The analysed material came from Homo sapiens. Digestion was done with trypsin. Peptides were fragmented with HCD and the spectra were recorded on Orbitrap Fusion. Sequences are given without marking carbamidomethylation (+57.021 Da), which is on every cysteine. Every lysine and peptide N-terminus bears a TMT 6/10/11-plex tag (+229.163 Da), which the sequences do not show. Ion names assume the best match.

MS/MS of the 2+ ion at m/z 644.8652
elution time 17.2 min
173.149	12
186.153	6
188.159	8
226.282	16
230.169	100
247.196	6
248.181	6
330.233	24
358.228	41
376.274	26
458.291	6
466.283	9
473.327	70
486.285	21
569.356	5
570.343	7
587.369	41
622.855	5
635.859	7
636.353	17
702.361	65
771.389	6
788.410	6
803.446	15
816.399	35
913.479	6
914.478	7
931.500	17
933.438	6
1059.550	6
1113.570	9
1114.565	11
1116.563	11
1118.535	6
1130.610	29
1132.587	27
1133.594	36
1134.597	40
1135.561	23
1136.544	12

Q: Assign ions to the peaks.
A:
* 376.274 = y1 +K
* 473.327 = y2 +P
* 587.369 = y3 +N
* 803.446 = y5 +TD
* 931.500 = y6 +Q
* 358.228 = b1 +Q
* 486.285 = b2 +Q
* 702.361 = b4 +TD
* 816.399 = b5 +N
* 569.356 = y3-18
* 570.343 = y3-17
* 914.478 = y6-17
* 330.233 = a1
* 458.291 = a2
* 788.410 = a5
* 635.859 = p-18^2
* 636.353 = p-17^2
* 230.169 = cleaved tag

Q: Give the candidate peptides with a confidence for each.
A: QQTDNPK
Reliability: very high, 99%
Competing matches: none